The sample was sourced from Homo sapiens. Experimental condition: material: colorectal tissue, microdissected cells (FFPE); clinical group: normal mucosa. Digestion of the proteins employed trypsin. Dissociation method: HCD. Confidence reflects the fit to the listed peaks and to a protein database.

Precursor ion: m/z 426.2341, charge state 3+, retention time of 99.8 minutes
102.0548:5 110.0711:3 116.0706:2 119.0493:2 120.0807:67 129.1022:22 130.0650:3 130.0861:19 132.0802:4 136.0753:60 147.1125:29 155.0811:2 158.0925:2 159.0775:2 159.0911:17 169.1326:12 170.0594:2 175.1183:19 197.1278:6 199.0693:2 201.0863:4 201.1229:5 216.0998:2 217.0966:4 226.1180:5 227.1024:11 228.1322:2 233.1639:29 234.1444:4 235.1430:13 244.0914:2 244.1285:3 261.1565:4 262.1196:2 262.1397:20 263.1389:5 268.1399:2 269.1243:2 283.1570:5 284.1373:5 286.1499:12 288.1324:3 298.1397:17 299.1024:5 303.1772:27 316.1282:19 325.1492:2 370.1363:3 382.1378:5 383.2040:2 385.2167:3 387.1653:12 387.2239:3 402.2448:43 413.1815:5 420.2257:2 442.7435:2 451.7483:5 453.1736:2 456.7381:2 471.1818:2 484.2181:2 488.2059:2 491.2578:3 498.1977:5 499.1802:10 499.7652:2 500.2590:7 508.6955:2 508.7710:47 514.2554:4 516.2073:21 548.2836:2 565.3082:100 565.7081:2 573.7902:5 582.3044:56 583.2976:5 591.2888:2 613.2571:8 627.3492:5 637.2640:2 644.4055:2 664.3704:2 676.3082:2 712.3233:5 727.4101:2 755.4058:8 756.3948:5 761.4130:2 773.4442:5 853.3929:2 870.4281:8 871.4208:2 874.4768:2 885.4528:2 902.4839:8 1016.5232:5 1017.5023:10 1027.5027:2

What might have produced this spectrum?
LFNEERLIDK
Reliability: near certain

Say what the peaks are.
147.11,y1 +K
262.14,y2 +D
644.41,y5 +RLI
773.44,y6 +E
387.22,y6²⁺
1016.52,y8 +NE
508.77,y8²⁺
582.30,y9²⁺ +F
261.16,b2 +LF
902.48,b7
451.75,b7²⁺
129.10,y1-H2O
130.09,y1-NH3
244.13,y2-H2O
500.26,y8-NH3²⁺
573.79,y9-NH3²⁺
885.45,b7-NH3
442.74,b7-H2O²⁺
499.77,b8-NH3²⁺
233.16,a2
874.48,a7
420.23,prec-H2O³⁺
102.05,imm(E)
120.08,imm(F)

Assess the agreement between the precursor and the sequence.
Calc. m/z 426.2347, error -1.4 ppm.

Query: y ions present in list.
y1, y2, y5, y6, y8 and y9.

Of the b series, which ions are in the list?
b2 and b7.

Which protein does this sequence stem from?
WD repeat-containing protein 20 (WDR20, Q8TBZ3), residues 140 to 149 (other genes whose proteins hold it: 1).